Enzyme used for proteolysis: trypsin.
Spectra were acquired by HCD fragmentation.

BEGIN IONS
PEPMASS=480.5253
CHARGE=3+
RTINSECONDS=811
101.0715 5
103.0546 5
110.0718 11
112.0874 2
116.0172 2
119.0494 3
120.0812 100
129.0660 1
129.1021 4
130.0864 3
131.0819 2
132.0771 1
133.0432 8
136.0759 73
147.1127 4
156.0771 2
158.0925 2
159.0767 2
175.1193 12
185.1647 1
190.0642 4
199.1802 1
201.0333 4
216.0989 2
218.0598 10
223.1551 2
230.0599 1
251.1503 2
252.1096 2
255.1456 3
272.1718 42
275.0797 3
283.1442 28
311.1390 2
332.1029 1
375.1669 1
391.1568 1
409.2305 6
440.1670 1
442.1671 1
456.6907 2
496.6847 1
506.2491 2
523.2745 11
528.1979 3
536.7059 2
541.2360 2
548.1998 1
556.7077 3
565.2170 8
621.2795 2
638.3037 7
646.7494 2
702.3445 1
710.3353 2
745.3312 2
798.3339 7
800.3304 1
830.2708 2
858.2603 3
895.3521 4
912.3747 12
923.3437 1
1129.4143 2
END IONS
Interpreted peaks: 110.0718 = immonium H, 112.0874 = immonium R-NH3, 120.0812 = immonium F, 133.0432 = immonium C(cam), 136.0759 = immonium Y, 158.0925 = y1-NH3, 175.1193 = y1, 190.0642 = internal GC[Carbamidomethyl]-CO, 218.0598 = internal GC[Carbamidomethyl], 252.1096 = internal NH, 255.1456 = y2-NH3, 272.1718 = y2, 275.0797 = internal C[Carbamidomethyl]N, 283.1442 = a2, 311.1390 = b2, 332.1029 = internal GC[Carbamidomethyl]N, 391.1568 = y6-NH3^2, 409.2305 = y3, 456.6907 = y7^2, 506.2491 = y4-NH3, 523.2745 = y4, 536.7059 = y8^2, 556.7077 = y9-NH3^2, 565.2170 = y9^2, 621.2795 = y5-NH3, 638.3037 = y5, 646.7494 = y10^2, 798.3339 = y6, 895.3521 = y7-NH3, 912.3747 = y7
Ranking:
1. FYGC[Carbamidomethyl]NC[Carbamidomethyl]DNHPR (confidence 0.99)
Intensity explained: 83% | Bond coverage: 10 of 10 | Measured neutral mass: 1438.554 Da | Order not fixed by the main ion series: none